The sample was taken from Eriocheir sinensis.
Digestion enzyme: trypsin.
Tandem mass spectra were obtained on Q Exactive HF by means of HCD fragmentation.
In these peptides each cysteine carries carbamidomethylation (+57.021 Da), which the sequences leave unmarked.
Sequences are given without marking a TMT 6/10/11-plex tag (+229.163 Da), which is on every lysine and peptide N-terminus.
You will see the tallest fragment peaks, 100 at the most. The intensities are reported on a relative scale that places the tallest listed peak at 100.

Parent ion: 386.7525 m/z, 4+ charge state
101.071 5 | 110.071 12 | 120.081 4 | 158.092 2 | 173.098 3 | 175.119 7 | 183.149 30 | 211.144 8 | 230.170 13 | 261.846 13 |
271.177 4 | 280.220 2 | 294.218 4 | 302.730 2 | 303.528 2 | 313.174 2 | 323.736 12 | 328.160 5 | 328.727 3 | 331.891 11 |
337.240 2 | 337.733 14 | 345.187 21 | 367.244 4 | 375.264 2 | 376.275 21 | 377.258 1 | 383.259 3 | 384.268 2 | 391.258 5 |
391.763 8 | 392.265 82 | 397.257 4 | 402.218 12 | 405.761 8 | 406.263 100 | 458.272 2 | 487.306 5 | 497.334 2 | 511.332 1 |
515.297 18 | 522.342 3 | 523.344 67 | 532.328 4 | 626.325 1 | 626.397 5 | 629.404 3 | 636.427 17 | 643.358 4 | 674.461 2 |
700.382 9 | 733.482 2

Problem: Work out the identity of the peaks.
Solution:
- 110.071: imm(H)
- 120.081: imm(F)
- 183.149: internal PL-CO
- 211.144: internal PL
- 230.170: intact tag
- 271.177: b(3)+++
- 294.218: b(1)++
- 303.528: b(4)+++
- 328.727: b(2)-H2O++
- 337.733: b(2)++
- 367.244: y(4)++
- 376.275: y(1)
- 397.257: b(3)-H2O++
- 406.263: b(3)++
- 511.332: b(5)++
- 523.344: y(2)
- 636.427: y(3)
- 674.461: b(2)
- 733.482: y(4)

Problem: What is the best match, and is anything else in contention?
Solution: KSHPLFK - 98%

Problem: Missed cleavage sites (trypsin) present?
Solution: 1, located after K1.

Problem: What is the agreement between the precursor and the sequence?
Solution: Taking 386.7536 as the calculated m/z, the error equals -3.0 ppm.